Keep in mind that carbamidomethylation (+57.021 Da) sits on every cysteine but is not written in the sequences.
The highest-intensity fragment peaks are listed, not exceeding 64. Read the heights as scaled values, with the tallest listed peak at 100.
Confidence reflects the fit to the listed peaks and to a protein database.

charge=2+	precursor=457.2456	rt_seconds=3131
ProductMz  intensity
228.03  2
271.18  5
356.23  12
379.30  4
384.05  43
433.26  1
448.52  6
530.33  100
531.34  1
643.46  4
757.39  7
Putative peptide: GVNIPSGGGR, 90%
Monoisotopic mass: 912.4777 Da | Intensity explained: 73% | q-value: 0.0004 | Source protein: Spider silk-constituting element SpiCE-NMi1 (SpiCE-NMi1, A0A8X6WI55) | Protein positions: 421-430 | Precursor neutral mass: 912.477 Da | Residues the ladder does not order: G1-V2, S6-R10
Annotation:
356.23 → a4
379.30 → y8(2+)
433.26 → y5
448.52 → precursor-H2O(2+)
530.33 → y6
531.34 → y6 13C
643.46 → y7
757.39 → y8

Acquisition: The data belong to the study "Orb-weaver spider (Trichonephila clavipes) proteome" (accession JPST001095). Biological source: Trichonephila clavipes. Recorded for this sample: material: dragline silk. Peptides were generated by digestion with trypsin. Instrument of acquisition: LTQ Orbitrap. Low-resolution MS/MS; allow 0.5 m/z on fragment masses.